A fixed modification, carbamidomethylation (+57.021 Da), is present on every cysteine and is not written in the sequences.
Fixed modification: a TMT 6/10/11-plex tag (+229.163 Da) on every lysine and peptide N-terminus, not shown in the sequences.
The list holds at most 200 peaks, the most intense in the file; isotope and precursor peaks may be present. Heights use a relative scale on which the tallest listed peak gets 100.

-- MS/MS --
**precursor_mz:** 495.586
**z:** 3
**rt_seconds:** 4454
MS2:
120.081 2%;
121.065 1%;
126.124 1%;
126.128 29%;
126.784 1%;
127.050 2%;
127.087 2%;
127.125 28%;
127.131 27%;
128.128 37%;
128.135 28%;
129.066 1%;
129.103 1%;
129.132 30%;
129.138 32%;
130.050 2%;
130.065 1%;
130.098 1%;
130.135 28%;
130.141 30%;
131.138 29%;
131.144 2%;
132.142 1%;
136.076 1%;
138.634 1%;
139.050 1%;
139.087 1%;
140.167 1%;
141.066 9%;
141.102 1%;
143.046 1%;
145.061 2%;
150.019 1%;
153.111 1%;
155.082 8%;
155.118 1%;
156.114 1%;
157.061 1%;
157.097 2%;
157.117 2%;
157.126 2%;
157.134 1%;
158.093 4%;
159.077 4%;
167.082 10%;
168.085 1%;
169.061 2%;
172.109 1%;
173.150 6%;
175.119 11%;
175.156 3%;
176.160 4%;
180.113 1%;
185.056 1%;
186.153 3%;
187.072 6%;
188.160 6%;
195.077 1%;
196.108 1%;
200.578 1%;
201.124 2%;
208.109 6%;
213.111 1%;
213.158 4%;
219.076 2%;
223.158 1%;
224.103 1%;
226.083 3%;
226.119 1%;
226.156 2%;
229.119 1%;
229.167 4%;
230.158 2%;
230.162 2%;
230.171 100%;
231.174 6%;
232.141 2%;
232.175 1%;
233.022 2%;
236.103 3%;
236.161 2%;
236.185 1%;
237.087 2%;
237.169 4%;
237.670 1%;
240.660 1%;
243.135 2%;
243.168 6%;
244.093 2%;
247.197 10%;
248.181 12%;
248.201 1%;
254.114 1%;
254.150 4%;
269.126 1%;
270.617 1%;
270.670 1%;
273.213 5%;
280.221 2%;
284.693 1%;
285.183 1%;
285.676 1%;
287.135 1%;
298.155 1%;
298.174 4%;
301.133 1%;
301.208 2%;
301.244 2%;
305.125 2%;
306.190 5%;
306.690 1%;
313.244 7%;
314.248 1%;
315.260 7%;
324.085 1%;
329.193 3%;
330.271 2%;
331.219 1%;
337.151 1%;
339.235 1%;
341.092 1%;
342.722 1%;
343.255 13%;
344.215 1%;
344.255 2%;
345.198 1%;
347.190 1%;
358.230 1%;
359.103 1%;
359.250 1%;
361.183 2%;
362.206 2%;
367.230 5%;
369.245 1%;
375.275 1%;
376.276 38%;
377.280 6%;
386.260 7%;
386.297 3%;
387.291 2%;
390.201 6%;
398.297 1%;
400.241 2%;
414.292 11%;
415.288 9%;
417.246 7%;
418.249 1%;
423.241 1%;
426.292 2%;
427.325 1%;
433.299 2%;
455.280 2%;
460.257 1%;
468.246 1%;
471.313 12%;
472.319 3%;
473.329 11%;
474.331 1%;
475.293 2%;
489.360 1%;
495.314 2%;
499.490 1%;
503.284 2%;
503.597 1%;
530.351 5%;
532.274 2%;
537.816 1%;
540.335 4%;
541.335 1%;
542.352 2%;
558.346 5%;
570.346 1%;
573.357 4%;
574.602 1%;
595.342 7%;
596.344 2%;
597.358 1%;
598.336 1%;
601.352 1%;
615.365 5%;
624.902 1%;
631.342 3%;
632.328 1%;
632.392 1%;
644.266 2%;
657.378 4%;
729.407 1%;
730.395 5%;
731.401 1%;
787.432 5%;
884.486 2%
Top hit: LAGSGDDS(+79.97)PK
Assignment confidence: secure
Modifications: phosphorylation on S8 | Formula: C54[13C]8H104N13[15N]2O24P | Intensity explained: 61% | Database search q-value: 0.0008 | Protein: Phostensin (Ppp1r18, Q8BQ30) | Precursor neutral mass: 1483.736 Da
Peak assignments: y1 (376.276), y2 (473.329), y2^2+ (237.169), b1 (343.255), b2 (414.292), b3 (471.313), b4 (558.346), b5 (615.365), b6 (730.395), y1-NH3 (359.250), y3-H3PO4 (542.352), y4-H3PO4 (657.378), y4-H3PO4^2+ (329.193), b4-H2O (540.335), b5-H2O (597.358), a1 (315.260), a2 (386.297), a4 (530.351), intact tag (230.171), reporter (126.124), reporter (126.128), reporter (127.125), reporter (127.131), reporter (128.128), reporter (128.135), reporter (129.132), reporter (129.138), reporter (130.135), reporter (130.141), reporter (131.138), reporter (131.144), reporter iso1 (132.142), intact tag iso1 (231.174), intact tag iso2 (232.175), y2^2+ iso1 (237.670), b1 iso1 (344.255), y1 iso1 (377.280), b3 iso1 (472.319), y2 iso1 (474.331), b4-H2O iso1 (541.335), b6 iso1 (731.401)

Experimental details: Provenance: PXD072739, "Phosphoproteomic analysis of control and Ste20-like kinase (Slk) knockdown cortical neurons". Source organism: Mus musculus. Proteolysis was carried out with trypsin. Mass spectrometer: Q Exactive. Fragmentation method: HCD.